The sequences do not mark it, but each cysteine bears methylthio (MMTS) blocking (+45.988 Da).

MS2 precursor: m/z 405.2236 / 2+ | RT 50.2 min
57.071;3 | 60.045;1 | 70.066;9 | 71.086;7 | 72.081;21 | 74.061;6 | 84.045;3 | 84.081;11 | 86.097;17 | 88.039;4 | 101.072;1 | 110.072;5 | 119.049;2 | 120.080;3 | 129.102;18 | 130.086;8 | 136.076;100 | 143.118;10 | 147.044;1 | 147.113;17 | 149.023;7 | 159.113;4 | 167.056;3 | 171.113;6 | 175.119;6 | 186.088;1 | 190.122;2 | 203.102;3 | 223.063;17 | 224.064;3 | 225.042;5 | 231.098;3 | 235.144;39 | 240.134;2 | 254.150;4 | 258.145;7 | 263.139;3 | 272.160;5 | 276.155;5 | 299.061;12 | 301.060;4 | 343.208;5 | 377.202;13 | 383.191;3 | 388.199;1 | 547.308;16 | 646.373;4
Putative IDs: {"YVGITEK": "confident"}
Modifications: none; Elemental formula: C37H60N8O12; Calculated monoisotopic mass: 808.4331 Da; Mass error: -0.5 ppm; Explained intensity: 74%; Bonds covered: 5 of 6; Organism: Homo sapiens; Neutral mass: 808.433 Da; Specificity: one end was not made by the enzyme
Interpreted peaks:
57.071;3 ? | 60.045;1 ? | 70.066;9 ? | 71.086;7 ? | 72.081;21 Imm-V | 74.061;6 Imm-T | 84.045;3 Imm-E-H2O | 84.081;11 Imm-K-NH3 | 86.097;17 Imm-L/I | 88.039;4 ? | 101.072;1 ? | 110.072;5 ? | 119.049;2 ? | 120.080;3 ? | 129.102;18 y1-H2O | 130.086;8 y1-NH3 | 136.076;100 Imm-Y | 143.118;10 int GI-CO | 147.044;1 ? | 147.113;17 y1 | 149.023;7 ? | 159.113;4 ? | 167.056;3 ? | 171.113;6 int GI | 175.119;6 ? | 186.088;1 ? | 190.122;2 ? | 203.102;3 int TE-CO | 223.063;17 ? | 224.064;3 ? | 225.042;5 ? | 231.098;3 int TE | 235.144;39 a2 | 240.134;2 ? | 254.150;4 int GIT-H2O | 258.145;7 y2-H2O | 263.139;3 b2 | 272.160;5 int GIT | 276.155;5 y2 | 299.061;12 ? | 301.060;4 ? | 343.208;5 ? | 377.202;13 y3 | 383.191;3 ? | 388.199;1 ? | 547.308;16 y5 | 646.373;4 y6

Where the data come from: organism=Homo sapiens. The peptides come from proteins digested with trypsin. Instrument = Q Exactive; fragmentation = HCD.